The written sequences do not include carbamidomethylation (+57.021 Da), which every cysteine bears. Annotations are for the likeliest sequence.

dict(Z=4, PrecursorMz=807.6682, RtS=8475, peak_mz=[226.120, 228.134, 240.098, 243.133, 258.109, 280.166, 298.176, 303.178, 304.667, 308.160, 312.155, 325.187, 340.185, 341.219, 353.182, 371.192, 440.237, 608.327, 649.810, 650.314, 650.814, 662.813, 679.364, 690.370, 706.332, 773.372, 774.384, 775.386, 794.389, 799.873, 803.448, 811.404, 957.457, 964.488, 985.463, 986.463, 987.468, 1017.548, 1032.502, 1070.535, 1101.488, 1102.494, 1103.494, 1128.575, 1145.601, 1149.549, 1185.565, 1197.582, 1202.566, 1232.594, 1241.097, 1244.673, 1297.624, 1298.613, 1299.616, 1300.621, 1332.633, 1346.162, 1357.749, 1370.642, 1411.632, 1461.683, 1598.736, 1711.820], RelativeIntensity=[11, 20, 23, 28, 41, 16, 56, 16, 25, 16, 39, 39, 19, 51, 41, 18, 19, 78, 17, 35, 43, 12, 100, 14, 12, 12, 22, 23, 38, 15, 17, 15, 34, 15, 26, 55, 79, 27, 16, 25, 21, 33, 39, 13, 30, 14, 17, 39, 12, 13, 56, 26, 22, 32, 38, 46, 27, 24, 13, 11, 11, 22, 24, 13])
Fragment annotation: 303.178 = y2, 440.237 = y3, 608.327 = y5, 304.667 = y5++, 679.364 = y6, 340.185 = y6++, 794.389 = y7, 957.457 = y8, 1070.535 = y9, 1185.565 = y10, 1332.633 = y11, 1461.683 = y12, 1598.736 = y13, 799.873 = y13++, 1711.820 = y14, 1197.582 = y20++, 1241.097 = y21++, 1346.162 = y23++, 341.219 = b3, 1032.502 = y17-NH3++, 280.166 = internal PIS-H2O, 298.176 = internal PIS, 325.187 = internal VQP
Interpretation: IVQPVPISPTDQQLLHEFDIYDAPAHQR, confident, 99%
PTMs: none | Formula: C146H223N39O44 | Theoretical neutral mass: 3226.6411 Da | Explained intensity: 43% | Bond coverage: 16 of 27 | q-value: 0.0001 | Taxon: Caenorhabditis elegans | Order taken from the database: I1-Q3, P4-V5, P6-I7, P9-L14, P24-A25, Q27-R28

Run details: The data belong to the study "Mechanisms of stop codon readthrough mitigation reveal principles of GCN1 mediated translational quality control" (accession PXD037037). Species in the dataset: Caenorhabditis elegans and Homo sapiens. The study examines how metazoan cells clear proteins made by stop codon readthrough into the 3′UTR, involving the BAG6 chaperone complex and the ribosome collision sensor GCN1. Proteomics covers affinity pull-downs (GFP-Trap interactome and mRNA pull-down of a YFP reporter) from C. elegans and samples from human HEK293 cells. The sample was digested using trypsin. The instrument in this experiment was Q Exactive HF; ions were fragmented by HCD.